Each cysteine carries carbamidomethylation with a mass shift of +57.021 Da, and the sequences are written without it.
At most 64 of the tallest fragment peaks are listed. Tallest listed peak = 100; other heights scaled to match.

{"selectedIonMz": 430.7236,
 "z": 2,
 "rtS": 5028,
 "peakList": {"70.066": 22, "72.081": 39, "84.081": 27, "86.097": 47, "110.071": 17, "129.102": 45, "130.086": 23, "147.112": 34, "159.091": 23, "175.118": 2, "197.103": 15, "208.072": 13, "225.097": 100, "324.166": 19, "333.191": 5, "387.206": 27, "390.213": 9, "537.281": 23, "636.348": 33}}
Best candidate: SHVFGWK
Reliability: 99%
Modifications: none | Formula: C42H57N11O9 | Mass error: -1.7 ppm | Organism: Pseudomonas putida | Order not shown by the fragments: none
Interpreted peaks:
m/z 147.112: y1
m/z 333.191: y2
m/z 390.213: y3
m/z 537.281: y4
m/z 636.348: y5
m/z 387.206: y6²⁺
m/z 225.097: b2
m/z 324.166: b3
m/z 129.102: y1-H2O
m/z 130.086: y1-NH3
m/z 197.103: a2
m/z 72.081: immonium V
m/z 84.081: immonium K-NH3
m/z 110.071: immonium H
m/z 159.091: immonium W

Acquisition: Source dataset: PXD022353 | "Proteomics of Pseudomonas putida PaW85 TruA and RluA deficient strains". The origin of the sample is Pseudomonas putida KT2440. Recorded for this sample: strain: PaW85 (KT2440 isogenic); material: whole cells; genotype: truA deletion; medium: M9 glucose + casamino acids; time: mid-log phase. Digestion enzyme: trypsin. Tandem mass spectra were obtained on LTQ Orbitrap XL.